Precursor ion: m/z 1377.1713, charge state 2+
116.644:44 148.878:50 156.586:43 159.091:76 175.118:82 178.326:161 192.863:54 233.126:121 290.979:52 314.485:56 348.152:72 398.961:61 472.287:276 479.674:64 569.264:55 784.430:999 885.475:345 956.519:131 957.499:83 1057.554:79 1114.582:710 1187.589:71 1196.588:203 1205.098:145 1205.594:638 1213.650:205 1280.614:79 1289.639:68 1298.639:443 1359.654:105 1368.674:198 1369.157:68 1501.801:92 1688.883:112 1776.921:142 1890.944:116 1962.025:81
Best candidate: GTWPYSTANSSTSSLVGTATPGGTPTVR 90%
Formula: C118H185N33O43; Calculated monoisotopic mass: 2752.3304 Da; Intensity explained: 54%; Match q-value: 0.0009; Neutral mass: 2752.328 Da
Interpreted peaks: W immonium at 159.091 | y1 at 175.118 | int(PYS) at 348.152 | y4 at 472.287 | y8 at 784.430 | y9 at 885.475 | y10 at 956.519 | y11 at 1057.554 | y12 at 1114.582 | y25-NH3++ at 1196.588 | y25++ at 1205.098 | y13 at 1213.650 | y18 at 1688.883

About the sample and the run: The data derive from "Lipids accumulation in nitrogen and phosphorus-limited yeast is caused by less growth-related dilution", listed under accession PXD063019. Organisms in this study: Yarrowia lipolytica and Rhodotorula toruloides. Sample conditions: strain: IFO0880; material: cells; method: label-free data-dependent acquisition, Orbitrap Fusion Lumos. Enzyme: trypsin. Fragmentation mode: HCD.